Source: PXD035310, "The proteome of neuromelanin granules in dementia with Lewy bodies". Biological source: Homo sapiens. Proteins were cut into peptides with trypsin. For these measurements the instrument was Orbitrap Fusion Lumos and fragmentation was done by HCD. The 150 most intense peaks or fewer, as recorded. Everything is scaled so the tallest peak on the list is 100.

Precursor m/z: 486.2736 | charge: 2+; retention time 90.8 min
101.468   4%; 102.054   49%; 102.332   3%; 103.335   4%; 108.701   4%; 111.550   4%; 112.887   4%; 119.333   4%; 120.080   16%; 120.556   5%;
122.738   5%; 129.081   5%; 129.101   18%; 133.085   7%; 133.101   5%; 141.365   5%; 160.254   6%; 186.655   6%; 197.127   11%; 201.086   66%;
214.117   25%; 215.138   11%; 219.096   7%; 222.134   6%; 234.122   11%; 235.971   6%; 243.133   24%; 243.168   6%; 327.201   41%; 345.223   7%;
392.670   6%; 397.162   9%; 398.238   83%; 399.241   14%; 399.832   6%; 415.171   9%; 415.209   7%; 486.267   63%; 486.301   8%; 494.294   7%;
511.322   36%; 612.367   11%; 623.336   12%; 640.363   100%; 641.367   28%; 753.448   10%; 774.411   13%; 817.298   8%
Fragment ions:
y2 +EA	219.096
b2 +[Carbamidomethyl]-VG	214.117
b3 +L	327.201
b4 +A	398.238
b5 +L	511.322
b6 +E	640.363
b7 +L	753.448
y2-H2O	201.086
a1	129.101
a6	612.367
LE-CO internal	215.138
LE internal	243.133
immonium E	102.054
b4+i	399.241
b6+i	641.367
Candidate: [Carbamidomethyl]-VGLALELEA
Assignment confidence: 0.75
Other candidates: anything else (0.25)
Precursor neutral mass: 970.533 Da